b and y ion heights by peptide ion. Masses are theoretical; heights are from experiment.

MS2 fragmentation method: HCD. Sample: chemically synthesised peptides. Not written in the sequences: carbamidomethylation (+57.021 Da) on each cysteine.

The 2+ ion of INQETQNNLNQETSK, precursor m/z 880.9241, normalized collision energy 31
BEGIN PEAKS
- 147.113 19 y1
- 228.134 57 b2
- 234.145 43 y2
- 335.193 65 y3
- 356.193 49 b3
- 464.235 49 y4
- 485.235 23 b4
- 586.283 9 b5
- 592.294 40 y5
- 638.810 3 y11^2
- 706.337 100 y6
- 714.342 6 b6
- 767.361 4 y13^2
- 819.421 51 y7
- 828.385 6 b7
- 933.464 56 y8
- 942.428 11 b8
- 1047.506 86 y9
- 1055.512 6 b9
- 1175.565 38 y10
- 1276.613 98 y11
- 1405.655 44 y12
- 1533.714 9 y13
- 1647.757 2 y14
END PEAKS

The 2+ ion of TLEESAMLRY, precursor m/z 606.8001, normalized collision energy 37
BEGIN PEAKS
- 182.081 10 y1
- 215.139 44 b2
- 338.182 9 y2
- 344.182 6 b3
- 451.266 11 y3
- 582.307 17 y4
- 653.344 19 y5
- 740.376 51 y6
- 869.419 54 y7
- 998.461 100 y8
- 1111.545 3 y9
END PEAKS

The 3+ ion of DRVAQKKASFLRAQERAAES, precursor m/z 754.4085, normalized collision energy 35
BEGIN PEAKS
- 106.050 33 y1
- 272.135 100 b2
- 371.204 17 b3
- 413.748 42 b7^2
- 442.241 25 b4
- 449.267 50 b8^2
- 492.783 25 b9^2
- 509.257 8 y9^2
- 533.268 67 y5
- 565.799 17 y10^2
- 566.317 42 b10^2
- 570.299 33 b5
- 622.859 42 b11^2
- 639.333 17 y11^2
- 682.849 17 y12^2
- 698.394 83 b6
- 700.910 50 b12^2
- 718.368 42 y13^2
- 782.416 75 y14^2
- 790.369 25 y7
- 800.458 8 b14^2
- 826.489 17 b7
- 846.463 67 y15^2
- 861.406 83 y8
- 864.979 50 b15^2
- 910.492 42 y16^2
- 946.011 83 y17^2
- 995.545 83 y18^2
END PEAKS

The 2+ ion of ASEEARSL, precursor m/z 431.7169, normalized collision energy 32
BEGIN PEAKS
- 132.102 6 y1
- 159.076 25 b2
- 219.134 9 y2
- 375.235 14 y3
- 446.272 72 y4
- 575.315 100 y5
- 704.357 88 y6
- 791.389 40 y7
END PEAKS

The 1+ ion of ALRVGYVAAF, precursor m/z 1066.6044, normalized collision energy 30
BEGIN PEAKS
- 185.128 29 b2
- 341.230 100 b3
- 440.298 19 b4
- 660.383 27 b6
- 759.451 25 b7
- 830.488 63 b8
- 882.483 29 y8
- 901.525 75 b9
END PEAKS

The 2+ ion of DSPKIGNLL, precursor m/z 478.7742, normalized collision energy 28
BEGIN PEAKS
- 132.102 66 y1
- 203.066 39 b2
- 245.186 17 y2
- 356.685 2 b7^2
- 377.745 100 y7^2
- 428.214 2 b4
- 529.334 7 y5
- 541.298 9 b5
- 598.320 5 b6
- 657.429 12 y6
- 712.362 73 b7
- 754.482 95 y7
- 825.446 24 b8
END PEAKS

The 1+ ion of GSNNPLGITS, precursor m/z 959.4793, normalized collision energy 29
BEGIN PEAKS
- 373.147 13 b4
- 470.199 11 b5
- 583.283 37 b6
- 587.340 68 y6
- 640.305 33 b7
- 701.383 10 y7
- 753.389 100 b8
- 854.437 32 b9
END PEAKS

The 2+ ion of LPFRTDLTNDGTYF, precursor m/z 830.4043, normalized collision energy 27
BEGIN PEAKS
- 166.086 16 y1
- 211.144 5 b2
- 329.150 100 y2
- 430.197 2 y3
- 487.219 2 y4
- 514.314 5 b4
- 529.785 3 b9^2
- 587.299 28 b10^2
- 602.246 3 y5
- 615.361 4 b5
- 615.809 22 b11^2
- 666.333 43 b12^2
- 730.388 25 b6
- 747.865 18 b13^2
- 773.862 9 y13^2
- 817.336 3 y7
- 843.472 28 b7
- 944.520 22 b8
- 1058.563 18 b9
- 1173.590 33 b10
- 1230.611 23 b11
- 1302.596 2 y11
- 1331.659 80 b12
- 1449.664 4 y12
- 1494.722 5 b13
- 1546.717 2 y13
END PEAKS

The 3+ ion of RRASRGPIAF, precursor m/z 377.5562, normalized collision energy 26
BEGIN PEAKS
- 157.108 5 b2^2
- 166.086 100 y1
- 192.627 1 b3^2
- 237.123 35 y2
- 314.194 10 b5^2
- 342.704 12 b6^2
- 391.231 4 b7^2
- 447.260 6 y4
- 447.773 35 b8^2
- 483.291 73 b9^2
- 504.282 3 y5
- 818.452 4 y8
END PEAKS

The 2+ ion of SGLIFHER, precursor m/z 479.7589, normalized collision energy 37
BEGIN PEAKS
- 145.061 8 b2
- 175.119 33 y1
- 258.145 38 b3
- 294.648 12 y4^2
- 304.162 14 y2
- 351.190 7 y5^2
- 371.229 2 b4
- 407.732 2 y6^2
- 436.243 2 y7^2
- 441.220 40 y3
- 588.289 100 y4
- 701.373 44 y5
- 814.457 5 y6
- 871.478 2 y7
END PEAKS